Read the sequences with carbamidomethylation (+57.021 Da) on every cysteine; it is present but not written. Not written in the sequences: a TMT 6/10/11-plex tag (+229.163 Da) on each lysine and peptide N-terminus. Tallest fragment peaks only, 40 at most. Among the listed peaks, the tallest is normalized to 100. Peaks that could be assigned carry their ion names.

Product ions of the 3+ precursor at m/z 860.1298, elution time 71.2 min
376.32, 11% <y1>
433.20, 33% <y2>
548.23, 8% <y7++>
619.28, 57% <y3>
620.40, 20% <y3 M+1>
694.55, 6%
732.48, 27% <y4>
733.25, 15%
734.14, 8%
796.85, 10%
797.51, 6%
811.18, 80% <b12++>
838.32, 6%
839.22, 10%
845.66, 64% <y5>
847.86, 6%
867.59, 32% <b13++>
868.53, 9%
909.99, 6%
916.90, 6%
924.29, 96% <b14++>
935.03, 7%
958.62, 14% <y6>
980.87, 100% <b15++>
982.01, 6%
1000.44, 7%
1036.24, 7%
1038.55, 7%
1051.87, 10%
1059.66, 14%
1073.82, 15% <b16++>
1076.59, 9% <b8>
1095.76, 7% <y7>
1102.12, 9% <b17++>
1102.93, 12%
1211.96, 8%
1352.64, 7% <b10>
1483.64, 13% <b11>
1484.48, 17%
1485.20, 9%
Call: NTTTSVQDEFMHLLLWGK (secure)
Modified residues: only the fixed ones; Calculated mass: 2577.3667 Da; Matched intensity: 76%; Bonds covered: 9 of 17; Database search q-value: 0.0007; Protein's organism: Homo sapiens

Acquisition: Organism: Homo sapiens. The sample: material: cell line lysate. The proteins underwent trypsin digestion. Acquisition details: instrument Orbitrap Fusion, fragmentation CID. Fragments were measured at unit resolution, so match them within 0.5 m/z.